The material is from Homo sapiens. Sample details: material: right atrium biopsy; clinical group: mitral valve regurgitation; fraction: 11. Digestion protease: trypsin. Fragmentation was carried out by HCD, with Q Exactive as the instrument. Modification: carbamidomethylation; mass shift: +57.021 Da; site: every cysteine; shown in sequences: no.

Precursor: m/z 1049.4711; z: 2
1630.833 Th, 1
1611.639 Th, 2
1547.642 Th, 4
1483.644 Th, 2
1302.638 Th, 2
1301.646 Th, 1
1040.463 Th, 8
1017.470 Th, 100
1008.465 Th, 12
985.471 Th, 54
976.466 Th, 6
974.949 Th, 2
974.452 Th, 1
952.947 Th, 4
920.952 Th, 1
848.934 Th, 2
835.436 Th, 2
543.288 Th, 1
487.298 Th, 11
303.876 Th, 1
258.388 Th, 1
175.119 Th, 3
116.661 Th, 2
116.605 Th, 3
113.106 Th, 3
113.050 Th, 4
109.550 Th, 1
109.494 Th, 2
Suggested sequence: EREM(+15.99)VATQQEM(+15.99)MDAQLR (0.20) / EREMVATQQEM(+15.99)M(+15.99)DAQLR (0.20) / EREM(+15.99)VATQQEMM(+15.99)DAQLR (0.20)
Too few site-determining ions to place the modification firmly.
Observed mass: 2096.928 Da
Peak identities (best match):
1630.833 Th, 1 ?
1611.639 Th, 2 b13
1547.642 Th, 4 b13-CH4SO
1483.644 Th, 2 ?
1302.638 Th, 2 ?
1301.646 Th, 1 ?
1040.463 Th, 8 parent-H2O²⁺
1017.470 Th, 100 parent-CH4SO²⁺
1008.465 Th, 12 ?
985.471 Th, 54 ?
976.466 Th, 6 ?
974.949 Th, 2 ?
974.452 Th, 1 ?
952.947 Th, 4 ?
920.952 Th, 1 ?
848.934 Th, 2 ?
835.436 Th, 2 ?
543.288 Th, 1 ?
487.298 Th, 11 y4
303.876 Th, 1 ?
258.388 Th, 1 ?
175.119 Th, 3 y1
116.661 Th, 2 ?
116.605 Th, 3 ?
113.106 Th, 3 ?
113.050 Th, 4 ?
109.550 Th, 1 ?
109.494 Th, 2 ?